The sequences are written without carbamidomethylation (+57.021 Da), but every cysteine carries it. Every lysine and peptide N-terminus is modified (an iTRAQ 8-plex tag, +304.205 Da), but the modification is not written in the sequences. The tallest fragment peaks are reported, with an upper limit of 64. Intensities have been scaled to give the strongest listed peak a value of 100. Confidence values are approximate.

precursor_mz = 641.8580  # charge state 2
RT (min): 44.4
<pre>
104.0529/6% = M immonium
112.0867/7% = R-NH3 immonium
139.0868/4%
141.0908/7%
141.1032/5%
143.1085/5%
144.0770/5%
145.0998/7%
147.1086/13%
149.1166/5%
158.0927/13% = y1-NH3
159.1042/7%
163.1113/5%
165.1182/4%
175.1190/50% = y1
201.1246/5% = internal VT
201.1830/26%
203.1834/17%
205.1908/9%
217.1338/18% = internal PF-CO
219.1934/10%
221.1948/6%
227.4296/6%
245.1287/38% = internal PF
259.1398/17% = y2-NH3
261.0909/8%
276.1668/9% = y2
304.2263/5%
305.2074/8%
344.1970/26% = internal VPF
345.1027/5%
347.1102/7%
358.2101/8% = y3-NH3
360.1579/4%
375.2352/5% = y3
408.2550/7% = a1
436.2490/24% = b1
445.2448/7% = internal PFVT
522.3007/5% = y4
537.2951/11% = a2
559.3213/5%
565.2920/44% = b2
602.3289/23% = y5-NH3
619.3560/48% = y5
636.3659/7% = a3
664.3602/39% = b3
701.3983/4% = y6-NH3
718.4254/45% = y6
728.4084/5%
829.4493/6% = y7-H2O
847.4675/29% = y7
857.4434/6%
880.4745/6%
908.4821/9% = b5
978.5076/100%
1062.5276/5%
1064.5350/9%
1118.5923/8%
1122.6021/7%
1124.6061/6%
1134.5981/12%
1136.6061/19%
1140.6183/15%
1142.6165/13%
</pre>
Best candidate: MEVPFVTR
Est. probability: 99%
Modified residues: only the fixed ones
Chemical formula: C51[13C]7H95N14[15N]O15S
Precursor error: -3.4 ppm
Bond coverage: 7 of 7

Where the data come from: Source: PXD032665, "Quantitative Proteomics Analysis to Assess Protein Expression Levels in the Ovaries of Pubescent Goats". Sample species: Capra hircus. Recorded for this sample: strain: Anhui white goat; material: ovary; itraq mix: prepubertal and pubertal ovaries. The proteins were cleaved with trypsin. The data come from Q Exactive HF.